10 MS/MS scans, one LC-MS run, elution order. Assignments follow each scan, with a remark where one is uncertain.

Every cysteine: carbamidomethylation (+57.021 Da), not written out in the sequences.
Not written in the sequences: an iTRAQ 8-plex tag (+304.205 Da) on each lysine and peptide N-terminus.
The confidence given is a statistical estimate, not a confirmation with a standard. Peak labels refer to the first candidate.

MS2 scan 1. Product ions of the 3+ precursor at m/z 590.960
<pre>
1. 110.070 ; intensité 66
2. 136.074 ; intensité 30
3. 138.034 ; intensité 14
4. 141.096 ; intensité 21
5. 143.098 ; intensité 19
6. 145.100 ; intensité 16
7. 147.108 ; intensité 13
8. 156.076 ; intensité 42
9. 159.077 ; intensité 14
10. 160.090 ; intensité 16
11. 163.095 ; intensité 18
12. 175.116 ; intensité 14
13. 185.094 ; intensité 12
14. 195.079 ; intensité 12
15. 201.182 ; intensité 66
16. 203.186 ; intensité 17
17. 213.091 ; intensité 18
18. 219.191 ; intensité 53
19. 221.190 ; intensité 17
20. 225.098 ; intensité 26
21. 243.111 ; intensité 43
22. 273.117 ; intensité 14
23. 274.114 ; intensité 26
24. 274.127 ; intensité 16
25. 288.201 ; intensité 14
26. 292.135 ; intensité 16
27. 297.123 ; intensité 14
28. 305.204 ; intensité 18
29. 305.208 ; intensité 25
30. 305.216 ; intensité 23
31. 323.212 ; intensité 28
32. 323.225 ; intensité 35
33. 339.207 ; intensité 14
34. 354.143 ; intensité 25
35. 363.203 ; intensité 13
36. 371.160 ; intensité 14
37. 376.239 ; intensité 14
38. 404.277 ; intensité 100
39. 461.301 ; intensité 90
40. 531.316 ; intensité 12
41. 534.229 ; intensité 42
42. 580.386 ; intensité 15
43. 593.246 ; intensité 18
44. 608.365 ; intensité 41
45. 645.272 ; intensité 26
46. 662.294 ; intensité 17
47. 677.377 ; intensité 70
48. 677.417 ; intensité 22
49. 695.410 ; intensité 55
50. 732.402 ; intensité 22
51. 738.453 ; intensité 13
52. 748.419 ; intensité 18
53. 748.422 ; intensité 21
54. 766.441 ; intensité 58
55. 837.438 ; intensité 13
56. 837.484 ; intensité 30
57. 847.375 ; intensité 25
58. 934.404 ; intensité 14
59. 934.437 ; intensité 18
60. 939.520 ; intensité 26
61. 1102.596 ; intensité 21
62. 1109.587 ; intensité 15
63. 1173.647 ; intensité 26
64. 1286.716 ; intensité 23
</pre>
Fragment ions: y1 = 156.076; y2 = 243.111; y3 = 371.160; y4 = 534.229; y5 = 662.294; y7 = 847.375; y8 = 934.404; b1 = 404.277; b2 = 461.301; b3 = 608.365; b4 = 695.410; b5 = 766.441; b6 = 837.484; b9 = 1109.587; y2-H2O = 225.098; y3-NH3 = 354.143; y5-NH3 = 645.272; b5-H2O = 748.422; a3 = 580.386; SA internal = 159.077; SGQ internal = 273.117; Imm-H = 110.070; Imm-Y = 136.074
Match: VGFSAASGQQYQSH
Posterior probability: 0.99
Modified residues: only the fixed ones; Theoretical neutral mass: 1769.8640 Da; Precursor neutral mass: 1769.858 Da; Termini: one end was not made by the enzyme

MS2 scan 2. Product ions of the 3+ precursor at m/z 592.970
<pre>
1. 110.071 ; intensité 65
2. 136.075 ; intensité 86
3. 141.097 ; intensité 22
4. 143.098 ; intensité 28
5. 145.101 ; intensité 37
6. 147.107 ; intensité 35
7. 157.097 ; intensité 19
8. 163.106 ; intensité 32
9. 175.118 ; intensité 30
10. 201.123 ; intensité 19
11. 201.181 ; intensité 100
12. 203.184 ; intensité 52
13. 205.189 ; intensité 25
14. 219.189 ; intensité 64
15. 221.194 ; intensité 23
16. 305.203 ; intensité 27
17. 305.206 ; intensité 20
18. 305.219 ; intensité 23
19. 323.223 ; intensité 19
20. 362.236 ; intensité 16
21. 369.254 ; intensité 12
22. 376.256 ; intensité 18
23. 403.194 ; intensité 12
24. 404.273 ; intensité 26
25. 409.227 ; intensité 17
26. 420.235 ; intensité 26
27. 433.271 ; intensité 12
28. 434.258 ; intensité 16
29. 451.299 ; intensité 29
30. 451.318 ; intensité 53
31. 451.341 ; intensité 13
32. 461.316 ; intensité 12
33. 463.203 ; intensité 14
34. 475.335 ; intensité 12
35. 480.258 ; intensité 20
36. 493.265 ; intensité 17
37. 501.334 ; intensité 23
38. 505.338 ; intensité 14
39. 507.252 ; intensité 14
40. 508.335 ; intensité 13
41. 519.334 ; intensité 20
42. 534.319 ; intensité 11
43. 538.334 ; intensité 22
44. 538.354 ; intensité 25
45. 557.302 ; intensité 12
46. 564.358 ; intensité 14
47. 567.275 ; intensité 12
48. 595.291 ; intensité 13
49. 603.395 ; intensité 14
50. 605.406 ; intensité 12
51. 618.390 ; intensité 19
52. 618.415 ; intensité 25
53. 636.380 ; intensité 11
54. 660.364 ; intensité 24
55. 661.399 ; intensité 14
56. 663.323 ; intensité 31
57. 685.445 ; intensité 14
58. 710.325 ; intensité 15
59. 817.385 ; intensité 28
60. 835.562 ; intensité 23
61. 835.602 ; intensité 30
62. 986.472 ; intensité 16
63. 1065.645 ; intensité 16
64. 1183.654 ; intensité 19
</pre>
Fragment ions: y1 = 175.118; y3 = 409.227; y4 = 480.258; y5 = 595.291; y6 = 710.325; y8 = 986.472; b1 = 362.236; b2 = 433.271; y7-H2O^2+ = 403.194; b5-H2O = 660.364; Imm-Y = 136.075
Match: GASASIYIDN[Deamidated]AAYR
Posterior probability: 0.45
Other possibilities: GASASIYLDN[Deamidated]AAYR (0.20)
Leucine and isoleucine cannot be told apart here.
Precursor neutral mass: 1775.888 Da

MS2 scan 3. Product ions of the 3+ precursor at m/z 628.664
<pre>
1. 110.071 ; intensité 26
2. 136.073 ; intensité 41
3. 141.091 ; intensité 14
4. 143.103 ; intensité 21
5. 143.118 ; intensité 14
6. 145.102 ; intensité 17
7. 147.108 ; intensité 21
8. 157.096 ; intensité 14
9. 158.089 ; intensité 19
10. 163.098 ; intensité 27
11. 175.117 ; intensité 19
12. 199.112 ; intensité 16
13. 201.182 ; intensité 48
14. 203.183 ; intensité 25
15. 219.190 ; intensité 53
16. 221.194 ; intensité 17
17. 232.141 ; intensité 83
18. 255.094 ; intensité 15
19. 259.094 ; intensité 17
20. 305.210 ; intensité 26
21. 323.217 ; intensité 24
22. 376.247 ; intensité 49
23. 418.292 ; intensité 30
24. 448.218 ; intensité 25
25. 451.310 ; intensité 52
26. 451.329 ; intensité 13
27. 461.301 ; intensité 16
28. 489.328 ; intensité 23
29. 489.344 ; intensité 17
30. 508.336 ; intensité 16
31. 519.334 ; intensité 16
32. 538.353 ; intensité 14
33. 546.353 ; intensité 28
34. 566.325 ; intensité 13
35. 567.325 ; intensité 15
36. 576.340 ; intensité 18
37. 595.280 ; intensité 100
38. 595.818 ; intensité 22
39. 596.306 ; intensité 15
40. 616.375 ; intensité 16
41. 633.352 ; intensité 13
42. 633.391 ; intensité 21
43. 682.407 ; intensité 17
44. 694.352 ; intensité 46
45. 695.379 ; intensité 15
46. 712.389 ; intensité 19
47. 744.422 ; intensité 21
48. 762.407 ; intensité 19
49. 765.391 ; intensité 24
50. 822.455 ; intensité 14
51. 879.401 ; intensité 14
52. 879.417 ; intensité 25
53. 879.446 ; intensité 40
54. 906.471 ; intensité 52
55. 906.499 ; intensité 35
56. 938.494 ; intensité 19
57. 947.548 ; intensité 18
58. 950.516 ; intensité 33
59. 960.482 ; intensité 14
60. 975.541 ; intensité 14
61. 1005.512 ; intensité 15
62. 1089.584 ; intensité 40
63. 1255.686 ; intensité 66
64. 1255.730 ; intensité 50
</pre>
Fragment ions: y1 = 175.117; y2 = 232.141; y4 = 448.218; y5 = 595.280; y6 = 694.352; y7 = 765.391; y8 = 879.446; b1 = 376.247; b2 = 489.328; b3 = 546.353; b4 = 633.391; b7 = 906.471; y9-H2O = 960.482; b5-H2O = 744.422; cleaved tag = 305.210
Match: ALGSESGVNAVFTN[Deamidated]GR
Posterior probability: 0.98
Modified residues: deamidation on N14; Theoretical neutral mass: 1882.9692 Da; Precursor neutral mass: 1882.970 Da

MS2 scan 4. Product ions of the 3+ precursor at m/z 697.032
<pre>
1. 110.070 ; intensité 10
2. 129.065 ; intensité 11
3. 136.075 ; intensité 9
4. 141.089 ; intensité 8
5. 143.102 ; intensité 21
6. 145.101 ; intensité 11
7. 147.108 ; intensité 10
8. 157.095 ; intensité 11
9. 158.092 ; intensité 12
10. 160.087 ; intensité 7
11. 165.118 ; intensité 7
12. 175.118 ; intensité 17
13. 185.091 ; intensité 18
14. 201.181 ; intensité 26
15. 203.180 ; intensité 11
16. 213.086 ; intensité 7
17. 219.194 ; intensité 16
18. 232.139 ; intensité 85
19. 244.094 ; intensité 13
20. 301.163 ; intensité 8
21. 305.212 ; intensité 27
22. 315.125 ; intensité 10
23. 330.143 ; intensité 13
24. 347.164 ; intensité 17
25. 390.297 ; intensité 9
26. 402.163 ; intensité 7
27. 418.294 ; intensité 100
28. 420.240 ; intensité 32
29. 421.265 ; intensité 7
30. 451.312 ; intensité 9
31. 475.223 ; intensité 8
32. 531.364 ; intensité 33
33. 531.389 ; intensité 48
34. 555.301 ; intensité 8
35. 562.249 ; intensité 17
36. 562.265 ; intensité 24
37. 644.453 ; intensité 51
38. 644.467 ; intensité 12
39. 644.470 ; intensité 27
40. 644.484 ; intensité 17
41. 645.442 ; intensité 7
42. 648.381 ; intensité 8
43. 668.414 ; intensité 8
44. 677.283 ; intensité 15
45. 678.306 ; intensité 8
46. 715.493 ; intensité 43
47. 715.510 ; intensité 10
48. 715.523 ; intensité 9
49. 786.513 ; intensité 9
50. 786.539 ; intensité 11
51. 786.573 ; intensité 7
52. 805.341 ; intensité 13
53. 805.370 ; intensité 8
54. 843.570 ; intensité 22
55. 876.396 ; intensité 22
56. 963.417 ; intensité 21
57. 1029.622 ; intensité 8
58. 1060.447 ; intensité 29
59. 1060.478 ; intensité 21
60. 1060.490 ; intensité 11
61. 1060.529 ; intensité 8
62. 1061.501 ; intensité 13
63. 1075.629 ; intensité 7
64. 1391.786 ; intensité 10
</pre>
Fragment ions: y1 = 175.118; y2 = 232.139; y3 = 347.164; y4 = 475.223; y5 = 562.265; y6 = 677.283; y7 = 805.341; y8 = 876.396; y9 = 963.417; y10 = 1060.478; b1 = 418.294; b2 = 531.389; b3 = 644.467; b4 = 715.510; b5 = 786.539; b6 = 843.570; b8 = 1029.622; y1-NH3 = 158.092; y3-NH3 = 330.143; a1 = 390.297; AG internal = 129.065; PS internal = 185.091; DP internal = 213.086; QD internal = 244.094; SAQD internal = 402.163; cleaved tag = 305.212
Match: ILLAAGADPSAQDSQN[Deamidated]GR
Posterior probability: 0.99
Modified residues: deamidation on N16; Theoretical neutral mass: 2088.0754 Da; Precursor neutral mass: 2088.074 Da

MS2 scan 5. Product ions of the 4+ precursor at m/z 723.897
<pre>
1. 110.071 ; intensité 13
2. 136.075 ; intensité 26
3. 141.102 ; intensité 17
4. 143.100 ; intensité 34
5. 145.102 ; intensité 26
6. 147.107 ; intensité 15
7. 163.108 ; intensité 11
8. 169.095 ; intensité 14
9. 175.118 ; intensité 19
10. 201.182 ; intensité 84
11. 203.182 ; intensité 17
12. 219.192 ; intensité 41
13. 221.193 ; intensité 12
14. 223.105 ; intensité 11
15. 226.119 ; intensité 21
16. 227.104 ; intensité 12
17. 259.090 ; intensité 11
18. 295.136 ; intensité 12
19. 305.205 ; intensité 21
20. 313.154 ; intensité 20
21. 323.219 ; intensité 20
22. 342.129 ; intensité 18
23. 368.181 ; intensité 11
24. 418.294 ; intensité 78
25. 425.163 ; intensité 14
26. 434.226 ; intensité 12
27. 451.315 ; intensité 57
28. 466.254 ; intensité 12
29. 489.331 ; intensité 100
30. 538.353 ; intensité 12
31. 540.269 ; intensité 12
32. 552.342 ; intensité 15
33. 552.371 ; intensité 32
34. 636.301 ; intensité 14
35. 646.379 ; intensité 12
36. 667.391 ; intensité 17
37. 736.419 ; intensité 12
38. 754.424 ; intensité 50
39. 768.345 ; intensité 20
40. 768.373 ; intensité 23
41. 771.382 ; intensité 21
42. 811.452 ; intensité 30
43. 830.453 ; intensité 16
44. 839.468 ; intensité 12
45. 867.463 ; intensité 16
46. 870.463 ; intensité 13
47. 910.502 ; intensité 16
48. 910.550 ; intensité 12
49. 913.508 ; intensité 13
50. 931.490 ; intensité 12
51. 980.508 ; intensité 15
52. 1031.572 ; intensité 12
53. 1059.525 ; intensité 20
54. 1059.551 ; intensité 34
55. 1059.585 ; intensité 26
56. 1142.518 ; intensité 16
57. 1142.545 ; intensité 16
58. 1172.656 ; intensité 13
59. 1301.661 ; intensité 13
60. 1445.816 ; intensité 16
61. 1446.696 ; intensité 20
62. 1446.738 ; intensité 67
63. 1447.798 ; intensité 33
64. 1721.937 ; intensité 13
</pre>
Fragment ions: y1 = 451.315; y2 = 552.371; y3 = 667.391; y4 = 754.424; y6 = 910.502; b1 = 418.294; b2 = 489.331; b5 = 830.453; b6 = 931.490; b7 = 1059.551; b8 = 1172.656; y4-H2O = 736.419; b6-H2O = 913.508; PAG internal = 226.119; PED internal = 342.129
Match: IAPEDTQIPAGSIGGGTLGVSDTK
Posterior probability: 0.90
Modified residues: only the fixed ones; Theoretical neutral mass: 2891.5701 Da; Precursor neutral mass: 2891.559 Da; Termini: one end was not made by the enzyme

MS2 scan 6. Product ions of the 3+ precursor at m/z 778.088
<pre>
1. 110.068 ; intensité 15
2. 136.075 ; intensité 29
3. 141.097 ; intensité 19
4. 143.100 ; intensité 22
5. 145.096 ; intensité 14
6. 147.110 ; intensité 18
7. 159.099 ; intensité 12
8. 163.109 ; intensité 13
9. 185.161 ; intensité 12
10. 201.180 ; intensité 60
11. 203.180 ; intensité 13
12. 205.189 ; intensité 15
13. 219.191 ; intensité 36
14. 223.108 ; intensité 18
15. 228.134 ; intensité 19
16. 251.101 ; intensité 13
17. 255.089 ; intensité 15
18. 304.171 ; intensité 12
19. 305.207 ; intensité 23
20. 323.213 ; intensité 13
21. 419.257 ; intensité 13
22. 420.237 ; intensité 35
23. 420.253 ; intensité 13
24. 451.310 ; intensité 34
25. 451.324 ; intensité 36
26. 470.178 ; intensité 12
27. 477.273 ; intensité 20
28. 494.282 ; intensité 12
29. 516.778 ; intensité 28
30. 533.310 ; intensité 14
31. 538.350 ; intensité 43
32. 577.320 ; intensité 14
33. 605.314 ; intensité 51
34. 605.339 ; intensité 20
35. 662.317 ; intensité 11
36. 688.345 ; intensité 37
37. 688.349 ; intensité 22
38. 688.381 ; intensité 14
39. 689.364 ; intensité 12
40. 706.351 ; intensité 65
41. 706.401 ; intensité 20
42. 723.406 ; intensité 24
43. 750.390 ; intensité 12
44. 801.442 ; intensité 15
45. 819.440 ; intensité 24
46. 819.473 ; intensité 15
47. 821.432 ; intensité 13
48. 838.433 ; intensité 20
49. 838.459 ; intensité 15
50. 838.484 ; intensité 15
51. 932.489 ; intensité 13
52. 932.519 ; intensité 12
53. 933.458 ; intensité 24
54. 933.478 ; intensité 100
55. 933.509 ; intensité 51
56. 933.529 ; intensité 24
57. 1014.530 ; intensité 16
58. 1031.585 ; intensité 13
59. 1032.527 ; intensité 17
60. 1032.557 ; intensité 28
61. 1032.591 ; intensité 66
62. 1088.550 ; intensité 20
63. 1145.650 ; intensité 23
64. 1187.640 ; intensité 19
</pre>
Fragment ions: y1 = 451.324; y2 = 538.350; y5 = 838.459; y7 = 1088.550; y8 = 1187.640; b1 = 420.237; b3 = 605.314; b5 = 819.440; b6 = 933.509; b7 = 1032.557; b8 = 1145.650; y4-NH3 = 706.401; y5-NH3 = 821.432; b4-H2O = 688.349; b5-H2O = 801.442; a3 = 577.320; Imm-Y = 136.075
Match: N[Deamidated]GQTLNVLVSYDANSK
Posterior probability: 0.90
Other possibilities: NGQ[Deamidated]TLNVLVSYDANSK (0.05)
The doubt is over which residue is modified.
Modified residues: deamidation on N1; Theoretical neutral mass: 2331.2532 Da; Precursor neutral mass: 2331.242 Da

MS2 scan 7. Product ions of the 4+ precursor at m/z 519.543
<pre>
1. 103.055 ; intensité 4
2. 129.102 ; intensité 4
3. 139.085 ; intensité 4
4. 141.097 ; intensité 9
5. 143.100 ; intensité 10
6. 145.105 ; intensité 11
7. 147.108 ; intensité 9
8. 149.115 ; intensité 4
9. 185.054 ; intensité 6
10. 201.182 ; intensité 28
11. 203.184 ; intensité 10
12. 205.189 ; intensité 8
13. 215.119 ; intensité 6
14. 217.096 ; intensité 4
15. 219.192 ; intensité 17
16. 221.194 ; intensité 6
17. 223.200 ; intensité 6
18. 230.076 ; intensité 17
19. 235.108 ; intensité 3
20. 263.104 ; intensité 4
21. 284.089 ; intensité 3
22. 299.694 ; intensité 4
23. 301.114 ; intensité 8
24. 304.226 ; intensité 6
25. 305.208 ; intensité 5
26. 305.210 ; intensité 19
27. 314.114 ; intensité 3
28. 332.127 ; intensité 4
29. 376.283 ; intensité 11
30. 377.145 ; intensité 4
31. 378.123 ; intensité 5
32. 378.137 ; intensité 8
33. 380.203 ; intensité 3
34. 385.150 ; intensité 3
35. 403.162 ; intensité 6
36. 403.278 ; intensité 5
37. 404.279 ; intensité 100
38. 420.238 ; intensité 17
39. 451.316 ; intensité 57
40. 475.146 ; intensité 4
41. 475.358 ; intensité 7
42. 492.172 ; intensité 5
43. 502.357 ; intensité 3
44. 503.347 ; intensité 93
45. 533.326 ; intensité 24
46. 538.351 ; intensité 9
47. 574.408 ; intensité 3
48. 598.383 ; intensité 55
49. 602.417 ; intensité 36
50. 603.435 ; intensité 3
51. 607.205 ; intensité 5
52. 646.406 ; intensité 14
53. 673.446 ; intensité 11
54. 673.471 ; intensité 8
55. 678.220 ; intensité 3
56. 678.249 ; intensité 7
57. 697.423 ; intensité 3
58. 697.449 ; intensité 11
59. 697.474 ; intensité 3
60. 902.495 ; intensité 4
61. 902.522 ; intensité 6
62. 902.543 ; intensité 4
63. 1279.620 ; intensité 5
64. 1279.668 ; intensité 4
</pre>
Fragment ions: y1 = 451.316; y2 = 598.383; y2^2+ = 299.694; y3 = 697.449; b1 = 404.279; b2 = 503.347; b3 = 602.417; b4 = 673.446; b6 = 902.522; a1 = 376.283; a2 = 475.358; NN[Deamidated] internal = 230.076; N[Deamidated]F-CO internal = 235.108; N[Deamidated]F internal = 263.104; ANN[Deamidated] internal = 301.114; NN[Deamidated]F internal = 377.145; NN[Deamidated]FD internal = 492.172; cleaved tag = 305.210
Match: VVVANN[Deamidated]FDDVVFK
Posterior probability: 0.60
Other possibilities: VVVAN[Deamidated]NFDDVVFK (0.40)
The doubt is over which residue is modified.
Protein match: Protein disulfide-isomerase (Ahy_A07g033739, A0A445C9Y8); Precursor neutral mass: 2074.143 Da

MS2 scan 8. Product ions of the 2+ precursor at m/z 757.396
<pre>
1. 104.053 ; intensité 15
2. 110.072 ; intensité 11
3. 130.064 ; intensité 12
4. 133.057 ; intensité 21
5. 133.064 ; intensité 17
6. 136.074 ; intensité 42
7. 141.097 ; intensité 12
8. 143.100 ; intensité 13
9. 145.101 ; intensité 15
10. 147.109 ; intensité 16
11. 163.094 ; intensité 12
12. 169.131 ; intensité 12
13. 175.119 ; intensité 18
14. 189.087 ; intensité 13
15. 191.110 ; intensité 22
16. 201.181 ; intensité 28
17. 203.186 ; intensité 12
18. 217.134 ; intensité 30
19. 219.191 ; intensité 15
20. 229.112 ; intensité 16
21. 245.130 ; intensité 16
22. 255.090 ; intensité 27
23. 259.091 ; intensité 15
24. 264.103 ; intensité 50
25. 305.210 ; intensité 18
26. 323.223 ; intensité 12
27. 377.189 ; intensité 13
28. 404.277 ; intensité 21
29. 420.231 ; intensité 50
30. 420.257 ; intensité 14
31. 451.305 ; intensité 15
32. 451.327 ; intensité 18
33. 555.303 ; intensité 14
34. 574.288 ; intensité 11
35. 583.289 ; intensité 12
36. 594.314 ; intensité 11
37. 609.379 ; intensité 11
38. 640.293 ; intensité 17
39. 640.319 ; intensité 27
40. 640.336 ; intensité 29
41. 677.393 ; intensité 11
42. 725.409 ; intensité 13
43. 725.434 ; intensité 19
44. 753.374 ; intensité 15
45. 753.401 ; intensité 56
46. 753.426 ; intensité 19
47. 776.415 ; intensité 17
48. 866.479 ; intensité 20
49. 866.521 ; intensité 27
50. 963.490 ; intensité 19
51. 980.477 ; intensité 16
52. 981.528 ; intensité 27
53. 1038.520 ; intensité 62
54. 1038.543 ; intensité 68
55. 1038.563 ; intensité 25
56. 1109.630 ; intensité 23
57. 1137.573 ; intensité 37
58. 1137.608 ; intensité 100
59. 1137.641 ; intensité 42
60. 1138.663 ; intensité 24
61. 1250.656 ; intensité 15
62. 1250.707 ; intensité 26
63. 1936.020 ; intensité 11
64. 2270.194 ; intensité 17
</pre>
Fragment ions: y2 = 264.103; y3 = 377.189; b1 = 420.231; b3 = 640.319; b4 = 753.401; b5 = 866.479; b6 = 981.528; b7 = 1038.543; b8 = 1137.608; b9 = 1250.707; b6-H2O = 963.490; a2 = 555.303; a4 = 725.409; Imm-M = 104.053; Imm-Y = 136.074
Match: DYGLIDGVIMN
Posterior probability: 0.50
Other possibilities: DYGLLDGVIMN (0.50)
Leucine and isoleucine cannot be told apart here.
Precursor neutral mass: 1512.777 Da

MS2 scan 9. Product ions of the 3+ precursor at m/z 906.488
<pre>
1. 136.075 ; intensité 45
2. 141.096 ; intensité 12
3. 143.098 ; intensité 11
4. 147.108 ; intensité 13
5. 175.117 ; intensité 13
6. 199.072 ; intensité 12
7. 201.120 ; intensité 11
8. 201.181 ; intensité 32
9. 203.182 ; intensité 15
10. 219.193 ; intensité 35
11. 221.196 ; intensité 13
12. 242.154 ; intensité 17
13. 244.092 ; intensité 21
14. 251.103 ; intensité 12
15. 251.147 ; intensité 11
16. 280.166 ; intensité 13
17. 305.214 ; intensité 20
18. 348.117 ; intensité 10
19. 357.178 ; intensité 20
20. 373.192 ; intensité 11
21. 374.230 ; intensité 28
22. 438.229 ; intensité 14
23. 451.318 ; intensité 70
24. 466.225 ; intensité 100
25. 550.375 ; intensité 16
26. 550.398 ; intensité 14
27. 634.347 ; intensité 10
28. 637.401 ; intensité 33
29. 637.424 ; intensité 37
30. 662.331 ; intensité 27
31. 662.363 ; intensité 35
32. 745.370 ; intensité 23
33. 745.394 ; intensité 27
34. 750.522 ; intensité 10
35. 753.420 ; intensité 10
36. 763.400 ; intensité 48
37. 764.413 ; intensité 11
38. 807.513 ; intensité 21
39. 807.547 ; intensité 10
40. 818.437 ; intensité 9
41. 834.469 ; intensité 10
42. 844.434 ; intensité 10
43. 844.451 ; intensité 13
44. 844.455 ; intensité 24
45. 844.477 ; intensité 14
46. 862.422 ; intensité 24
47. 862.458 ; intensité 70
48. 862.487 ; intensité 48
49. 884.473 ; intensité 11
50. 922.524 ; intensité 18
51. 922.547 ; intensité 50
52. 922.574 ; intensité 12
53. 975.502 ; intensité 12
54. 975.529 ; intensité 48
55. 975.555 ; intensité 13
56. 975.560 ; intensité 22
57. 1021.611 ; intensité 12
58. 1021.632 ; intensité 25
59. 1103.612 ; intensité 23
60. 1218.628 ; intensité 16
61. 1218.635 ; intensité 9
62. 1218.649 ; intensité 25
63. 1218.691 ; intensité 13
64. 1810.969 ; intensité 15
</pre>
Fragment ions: none made
Match: unknown
Precursor neutral mass: 2716.442 Da

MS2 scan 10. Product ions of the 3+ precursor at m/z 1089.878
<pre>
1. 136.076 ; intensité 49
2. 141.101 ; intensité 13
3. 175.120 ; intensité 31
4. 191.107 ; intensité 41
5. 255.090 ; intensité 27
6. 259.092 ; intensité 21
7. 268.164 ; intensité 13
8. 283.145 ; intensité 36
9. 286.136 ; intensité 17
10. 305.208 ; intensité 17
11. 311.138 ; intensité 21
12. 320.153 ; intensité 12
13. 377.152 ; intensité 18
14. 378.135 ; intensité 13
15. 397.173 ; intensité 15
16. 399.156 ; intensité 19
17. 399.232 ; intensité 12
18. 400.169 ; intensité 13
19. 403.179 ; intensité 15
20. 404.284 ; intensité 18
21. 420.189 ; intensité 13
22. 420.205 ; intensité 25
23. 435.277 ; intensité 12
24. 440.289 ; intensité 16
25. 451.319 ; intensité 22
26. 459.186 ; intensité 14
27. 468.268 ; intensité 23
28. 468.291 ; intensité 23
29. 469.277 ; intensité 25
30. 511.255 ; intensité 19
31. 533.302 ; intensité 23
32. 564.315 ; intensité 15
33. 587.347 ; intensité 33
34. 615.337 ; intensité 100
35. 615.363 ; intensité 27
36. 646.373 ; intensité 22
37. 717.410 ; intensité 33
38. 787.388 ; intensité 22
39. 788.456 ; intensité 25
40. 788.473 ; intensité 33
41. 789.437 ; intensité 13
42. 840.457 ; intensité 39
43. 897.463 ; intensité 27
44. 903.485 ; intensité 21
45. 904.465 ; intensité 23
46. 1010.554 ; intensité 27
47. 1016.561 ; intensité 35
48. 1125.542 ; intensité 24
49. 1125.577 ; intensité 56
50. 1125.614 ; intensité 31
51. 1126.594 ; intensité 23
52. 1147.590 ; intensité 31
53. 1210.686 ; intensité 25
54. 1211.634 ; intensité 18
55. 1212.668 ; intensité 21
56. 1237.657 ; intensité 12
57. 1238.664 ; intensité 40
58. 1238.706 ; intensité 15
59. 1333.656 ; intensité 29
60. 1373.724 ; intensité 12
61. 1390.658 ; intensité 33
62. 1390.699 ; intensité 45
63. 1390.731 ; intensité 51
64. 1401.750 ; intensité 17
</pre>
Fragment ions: y1 = 175.120; y3 = 420.205; y5 = 646.373; y6 = 717.410; y7 = 788.456; y8 = 903.485; y9 = 1016.561; y10 = 1147.590; y12 = 1333.656; y13 = 1390.699; b1 = 468.268; b2 = 615.337; b4 = 840.457; b5 = 897.463; b6 = 1010.554; b7 = 1125.577; b8 = 1238.664; b9 = 1401.750; y3-NH3 = 403.179; a1 = 440.289; a2 = 587.347; a8 = 1210.686; YF-CO internal = 283.145; YF internal = 311.138; PQGID internal = 511.255; Imm-Y = 136.076
Match: YFPQGIDIYFDNVGGEMLDAALLNMR isolated at M+1
Posterior probability: 0.95
Modified residues: only the fixed ones; Theoretical neutral mass: 3265.6095 Da; Protein match: Enoyl reductase (ER) domain-containing protein (Ahy_A04g017086, A0A445D9V6); Precursor neutral mass: 3266.612 Da (M+1 peak)

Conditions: The sample originates from Arachis hypogaea. Proteomic identification and quantitation of peanut shells under different treatment conditions. Samples were iTRAQ-labelled, pooled into two multiplexed sets, and each set was separated into high-pH reversed-phase fractions analysed by LC-MS/MS. The protease here was trypsin. The mass spectrometer used for acquisition was TripleTOF 5600.